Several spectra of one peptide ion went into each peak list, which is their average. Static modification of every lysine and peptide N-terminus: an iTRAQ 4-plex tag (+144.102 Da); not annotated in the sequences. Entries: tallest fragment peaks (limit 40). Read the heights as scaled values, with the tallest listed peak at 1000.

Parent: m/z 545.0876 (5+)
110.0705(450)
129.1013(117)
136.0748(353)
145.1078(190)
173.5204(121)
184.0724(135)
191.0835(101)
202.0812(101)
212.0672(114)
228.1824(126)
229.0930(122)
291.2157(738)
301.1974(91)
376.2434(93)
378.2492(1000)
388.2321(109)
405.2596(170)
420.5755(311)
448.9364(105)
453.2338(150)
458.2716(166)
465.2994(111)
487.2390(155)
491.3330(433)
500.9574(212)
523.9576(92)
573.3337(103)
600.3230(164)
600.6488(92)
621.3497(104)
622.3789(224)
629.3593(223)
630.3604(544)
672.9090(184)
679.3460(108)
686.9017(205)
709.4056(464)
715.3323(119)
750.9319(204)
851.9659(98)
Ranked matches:
- GKNKS(ph)SENIQSNNVSMISK (0.85)
- GKNKSS(ph)ENIQSNNVSMISK (0.15)
The site of the modification is ambiguous.
Elemental formula: C99[13C]12H194N31[15N]4O39PS
Calculated monoisotopic mass: 2720.4015 Da
Intensity explained: 57%
Bonds covered: 7 of 18
Interpreted peaks under the best match:
y1 291.2157
y2 378.2492
y3 491.3330
y4 622.3789
y5 709.4056
b8++ 679.3460
b8+++ 453.2338
b12+++ 600.6488
b5-H3PO4++ 465.2994
b7-H3PO4++ 573.3337
b8-H3PO4++ 630.3604
b9-H3PO4++ 686.9017
b10-H3PO4++ 750.9319
int. SN-H2O 184.0724
int. SN 202.0812
int. NN 229.0930
intact tag 145.1078

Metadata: Sample from Plasmodium falciparum. Fragmentation by HCD.